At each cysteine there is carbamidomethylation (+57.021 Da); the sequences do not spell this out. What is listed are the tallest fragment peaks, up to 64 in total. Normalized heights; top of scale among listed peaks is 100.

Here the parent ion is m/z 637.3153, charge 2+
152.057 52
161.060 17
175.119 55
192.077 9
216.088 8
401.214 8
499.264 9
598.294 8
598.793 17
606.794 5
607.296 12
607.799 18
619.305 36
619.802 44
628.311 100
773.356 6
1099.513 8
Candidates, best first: {"NIRDEAERDR": "90%"}
Molecular formula: C49H84N20O20 | Precursor mass error: -0.8 ppm | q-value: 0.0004 | From protein: Ribonuclease, Rne/Rng family (SPOA0079, Q5LLE8) | Protein's organism: Ruegeria pomeroyi | Observed mass: 1272.616 Da | Residues the ladder does not order: N1-D4, A6-D9
Peak assignments:
175.12	y1
499.26	b4
628.31	b5
1099.51	b9

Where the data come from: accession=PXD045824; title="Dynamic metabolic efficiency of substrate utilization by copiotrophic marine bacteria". The study covers Alteromonas macleodii and Ruegeria pomeroyi DSS-3. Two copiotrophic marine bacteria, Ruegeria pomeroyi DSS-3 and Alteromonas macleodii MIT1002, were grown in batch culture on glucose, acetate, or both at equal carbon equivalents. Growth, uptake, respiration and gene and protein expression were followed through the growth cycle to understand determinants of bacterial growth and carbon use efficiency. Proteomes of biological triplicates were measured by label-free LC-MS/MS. Experimental condition: strain: DSS-3; material: cells; medium: glucose + acetate. The sample was digested using trypsin. For these measurements the instrument was Orbitrap Fusion.